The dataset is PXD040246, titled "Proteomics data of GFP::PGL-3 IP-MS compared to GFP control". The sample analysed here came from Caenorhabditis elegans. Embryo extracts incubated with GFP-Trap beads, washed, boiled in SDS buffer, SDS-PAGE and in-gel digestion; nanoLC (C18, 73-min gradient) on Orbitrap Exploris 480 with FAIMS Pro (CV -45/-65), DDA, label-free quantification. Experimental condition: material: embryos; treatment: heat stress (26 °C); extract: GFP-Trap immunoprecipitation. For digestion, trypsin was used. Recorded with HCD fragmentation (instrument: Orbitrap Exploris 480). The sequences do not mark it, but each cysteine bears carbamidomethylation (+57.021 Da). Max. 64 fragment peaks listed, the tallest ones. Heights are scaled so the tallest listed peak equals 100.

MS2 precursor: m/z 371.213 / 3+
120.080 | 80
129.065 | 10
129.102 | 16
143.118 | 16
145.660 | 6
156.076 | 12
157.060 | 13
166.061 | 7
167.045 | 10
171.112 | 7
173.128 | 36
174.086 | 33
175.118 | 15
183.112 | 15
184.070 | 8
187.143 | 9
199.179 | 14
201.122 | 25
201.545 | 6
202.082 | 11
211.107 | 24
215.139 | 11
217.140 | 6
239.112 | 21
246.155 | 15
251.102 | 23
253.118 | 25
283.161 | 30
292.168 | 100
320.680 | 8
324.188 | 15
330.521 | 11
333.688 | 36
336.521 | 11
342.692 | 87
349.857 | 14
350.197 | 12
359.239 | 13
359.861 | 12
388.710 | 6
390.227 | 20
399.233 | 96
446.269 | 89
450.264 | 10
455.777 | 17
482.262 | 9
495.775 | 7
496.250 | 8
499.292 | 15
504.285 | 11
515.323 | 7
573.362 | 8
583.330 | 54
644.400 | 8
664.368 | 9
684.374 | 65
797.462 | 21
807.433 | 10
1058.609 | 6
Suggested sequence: NSLLTHSLAR
Certainty: 99%
Modified residues: none
Matched intensity: 62%
Species: Caenorhabditis elegans
Measured neutral mass: 1110.617 Da
Marked peaks: 292.17 -> y5++, 399.23 -> y7++, 446.27 -> y4, 342.69 -> y6++, 684.37 -> y6, 583.33 -> y5, 173.13 -> internal-SL-CO, 174.09 -> a2, 283.16 -> y5-H2O++, 201.12 -> internal-SL, 797.46 -> y7, 239.11 -> internal-TH, 390.23 -> y7-H2O++, 455.78 -> y8++, 499.29 -> y9++, 175.12 -> y1, 183.11 -> internal-SL-H2O, 246.16 -> y2, 359.24 -> y3, 202.08 -> b2, 215.14 -> internal-LT, 187.14 -> internal-LT-CO, 184.07 -> b2-H2O